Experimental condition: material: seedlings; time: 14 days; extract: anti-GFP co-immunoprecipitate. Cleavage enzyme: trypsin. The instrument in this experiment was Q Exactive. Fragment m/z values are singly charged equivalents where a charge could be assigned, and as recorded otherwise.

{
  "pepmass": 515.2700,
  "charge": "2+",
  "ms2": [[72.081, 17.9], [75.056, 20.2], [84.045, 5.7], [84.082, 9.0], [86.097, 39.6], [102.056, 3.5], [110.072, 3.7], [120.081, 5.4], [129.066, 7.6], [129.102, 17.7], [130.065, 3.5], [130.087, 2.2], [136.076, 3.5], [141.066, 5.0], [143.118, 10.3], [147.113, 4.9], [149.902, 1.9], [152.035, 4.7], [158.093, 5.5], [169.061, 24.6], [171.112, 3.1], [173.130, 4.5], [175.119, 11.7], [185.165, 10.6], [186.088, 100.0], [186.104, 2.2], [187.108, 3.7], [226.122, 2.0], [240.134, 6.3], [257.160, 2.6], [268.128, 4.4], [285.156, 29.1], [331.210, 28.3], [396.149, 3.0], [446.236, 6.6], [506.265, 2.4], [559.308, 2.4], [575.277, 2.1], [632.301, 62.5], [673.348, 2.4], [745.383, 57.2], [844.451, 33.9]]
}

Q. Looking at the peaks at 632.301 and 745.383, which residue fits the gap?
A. The difference is 113.082, which corresponds to leucine or isoleucine (L/I), residue mass 113.084.

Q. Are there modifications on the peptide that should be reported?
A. Negative.

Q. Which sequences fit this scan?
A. GQVIGEDGVR
Certainty: confident, 99%

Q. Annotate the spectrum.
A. 175.119 (y1) | 331.210 (y3) | 446.236 (y4) | 575.277 (y5) | 632.301 (y6) | 745.383 (y7) | 844.451 (y8) | 186.088 (b2) | 285.156 (b3) | 169.061 (b2-NH3) | 268.128 (b3-NH3) | 158.093 (a2) | 257.160 (a3) | 506.265 (precursor-H2O(2+)) | 143.118 (IG-CO internal) | 171.112 (IG internal) | 72.081 (immonium V) | 84.045 (immonium E-H2O) | 86.097 (immonium L/I) | 102.056 (immonium E)

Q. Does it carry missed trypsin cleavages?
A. Count: 0.

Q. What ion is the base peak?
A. m/z 186.088 is labelled b2, which refers to the first 2 residues (GQ), charge 1+.

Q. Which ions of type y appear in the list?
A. y1, y3, y4, y5, y6, y7 and y8.

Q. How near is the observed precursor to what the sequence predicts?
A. Since the calculated m/z is 515.2698, the error works out to +0.4 ppm.